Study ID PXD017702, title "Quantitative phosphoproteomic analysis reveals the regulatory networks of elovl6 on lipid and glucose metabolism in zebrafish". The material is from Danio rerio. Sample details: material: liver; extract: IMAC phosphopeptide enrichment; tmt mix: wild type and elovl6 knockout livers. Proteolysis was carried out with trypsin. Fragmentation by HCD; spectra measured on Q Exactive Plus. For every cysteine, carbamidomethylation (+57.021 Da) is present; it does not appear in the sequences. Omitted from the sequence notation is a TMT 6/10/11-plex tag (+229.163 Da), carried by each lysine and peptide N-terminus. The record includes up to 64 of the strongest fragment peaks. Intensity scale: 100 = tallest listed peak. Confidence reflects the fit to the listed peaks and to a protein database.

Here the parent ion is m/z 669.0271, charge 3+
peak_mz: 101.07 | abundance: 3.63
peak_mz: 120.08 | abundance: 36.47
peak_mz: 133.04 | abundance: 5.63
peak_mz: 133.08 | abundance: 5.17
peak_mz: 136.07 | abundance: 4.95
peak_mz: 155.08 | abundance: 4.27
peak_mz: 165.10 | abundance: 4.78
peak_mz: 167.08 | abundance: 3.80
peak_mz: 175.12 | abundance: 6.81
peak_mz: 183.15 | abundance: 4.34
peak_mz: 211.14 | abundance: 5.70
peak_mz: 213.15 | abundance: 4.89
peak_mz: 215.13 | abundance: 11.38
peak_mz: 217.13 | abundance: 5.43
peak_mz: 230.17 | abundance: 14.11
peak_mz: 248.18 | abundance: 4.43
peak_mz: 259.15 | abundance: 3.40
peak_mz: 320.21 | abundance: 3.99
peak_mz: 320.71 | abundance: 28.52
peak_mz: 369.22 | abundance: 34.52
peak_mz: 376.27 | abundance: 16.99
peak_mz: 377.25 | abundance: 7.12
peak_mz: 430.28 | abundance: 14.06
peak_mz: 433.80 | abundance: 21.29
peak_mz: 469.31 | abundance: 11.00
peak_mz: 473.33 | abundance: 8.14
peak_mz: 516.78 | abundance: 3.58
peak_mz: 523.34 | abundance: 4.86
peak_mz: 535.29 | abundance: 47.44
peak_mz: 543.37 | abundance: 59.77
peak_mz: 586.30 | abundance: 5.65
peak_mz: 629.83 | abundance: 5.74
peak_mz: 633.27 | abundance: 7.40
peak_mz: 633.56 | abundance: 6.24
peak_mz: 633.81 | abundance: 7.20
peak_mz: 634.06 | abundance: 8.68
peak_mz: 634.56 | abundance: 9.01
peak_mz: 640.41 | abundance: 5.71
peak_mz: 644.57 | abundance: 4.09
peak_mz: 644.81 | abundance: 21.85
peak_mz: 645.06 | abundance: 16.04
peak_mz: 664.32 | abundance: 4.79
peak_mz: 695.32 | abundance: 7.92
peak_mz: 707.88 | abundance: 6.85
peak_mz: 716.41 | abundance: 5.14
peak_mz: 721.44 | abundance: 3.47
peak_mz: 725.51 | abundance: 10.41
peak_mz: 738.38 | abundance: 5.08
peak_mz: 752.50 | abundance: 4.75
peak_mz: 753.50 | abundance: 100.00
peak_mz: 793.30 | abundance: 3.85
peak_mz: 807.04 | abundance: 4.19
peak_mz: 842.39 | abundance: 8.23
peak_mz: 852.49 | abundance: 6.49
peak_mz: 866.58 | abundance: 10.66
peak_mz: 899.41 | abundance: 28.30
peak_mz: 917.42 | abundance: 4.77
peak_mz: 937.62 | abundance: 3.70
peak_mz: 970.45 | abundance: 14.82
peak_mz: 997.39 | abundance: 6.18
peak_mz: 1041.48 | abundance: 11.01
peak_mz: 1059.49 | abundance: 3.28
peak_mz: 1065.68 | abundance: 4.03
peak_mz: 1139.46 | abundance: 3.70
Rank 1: SLLPLIAAGFCPS[Phospho]PPR, 0.90
Modified residues: phosphorylation on S13
Theoretical neutral mass: 2004.0471 Da
Explained intensity: 61%
Cleavages seen: 12 of 15
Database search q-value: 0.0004
Observed mass: 2004.059 Da
Assigned peaks:
175.12: y1
369.22: y3
633.27: y5
793.30: y6
997.39: y8
1139.46: y10
430.28: b2
543.37: b3
640.41: b4
753.50: b5
866.58: b6
937.62: b7
1065.68: b9
535.29: y5-H3PO4
695.32: y6-H3PO4
842.39: y7-H3PO4
899.41: y8-H3PO4
970.45: y9-H3PO4
1041.48: y10-H3PO4
725.51: a5
183.15: internal-LP-CO
211.14: internal-LP
120.08: Imm-F
133.04: Imm-C(cam)
230.17: whole tag